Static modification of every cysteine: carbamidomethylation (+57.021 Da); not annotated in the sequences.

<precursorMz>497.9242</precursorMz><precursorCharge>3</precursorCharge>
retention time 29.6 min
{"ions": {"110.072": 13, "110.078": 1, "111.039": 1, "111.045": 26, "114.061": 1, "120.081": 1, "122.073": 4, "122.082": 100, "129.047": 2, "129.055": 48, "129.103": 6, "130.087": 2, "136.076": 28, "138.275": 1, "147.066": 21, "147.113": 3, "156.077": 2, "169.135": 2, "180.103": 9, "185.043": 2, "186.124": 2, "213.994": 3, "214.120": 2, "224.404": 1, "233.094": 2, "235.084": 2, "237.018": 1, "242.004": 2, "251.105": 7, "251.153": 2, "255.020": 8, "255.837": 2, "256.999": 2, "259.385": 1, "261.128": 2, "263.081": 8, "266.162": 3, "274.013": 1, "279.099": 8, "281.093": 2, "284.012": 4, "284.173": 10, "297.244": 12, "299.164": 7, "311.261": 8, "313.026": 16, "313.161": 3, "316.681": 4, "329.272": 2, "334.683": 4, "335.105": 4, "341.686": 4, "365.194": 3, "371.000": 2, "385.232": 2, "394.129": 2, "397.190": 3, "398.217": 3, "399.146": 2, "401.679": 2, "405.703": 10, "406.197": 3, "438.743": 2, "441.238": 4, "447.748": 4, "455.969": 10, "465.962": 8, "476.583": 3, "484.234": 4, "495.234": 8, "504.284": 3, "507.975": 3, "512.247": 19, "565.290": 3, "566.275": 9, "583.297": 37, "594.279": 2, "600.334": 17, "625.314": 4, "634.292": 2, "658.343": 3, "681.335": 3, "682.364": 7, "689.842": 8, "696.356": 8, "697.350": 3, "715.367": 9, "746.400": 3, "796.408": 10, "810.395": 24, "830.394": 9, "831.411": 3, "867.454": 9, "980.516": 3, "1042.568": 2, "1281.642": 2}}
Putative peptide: LM[+15.9949]NHLANVANNHK - 0.99
Modifications: oxidation on M2 | Monoisotopic mass: 1490.7412 Da | Cleavages seen: 9 of 12 | Protein's organism: Homo sapiens | Stretches of unproven order: N3-L5, A9-N10
Peaks accounted for: 110.072 Imm-H | 129.103 y1-H2O | 130.087 y1-NH3 | 147.113 y1 | 261.128 b2 | 266.162 y2-H2O | 284.173 y2 | 313.161 b5++ | 341.686 y6++ | 365.194 internal NHL | 397.190 b7-NH3++ | 398.217 y3 | 399.146 internal M[+15.9949]NH | 405.703 b7++ | 495.234 y4-NH3 | 566.275 y5-NH3 | 583.297 y5 | 625.314 b5 | 682.364 y6 | 689.842 y12++ | 696.356 b6 | 746.400 b7-CH4SO | 796.408 y7 | 810.395 b7 | 867.454 y8 | 1281.642 b12-CH4SO

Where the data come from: In terms of species, the sample is from Homo sapiens. The data were collected using HCD fragmentation.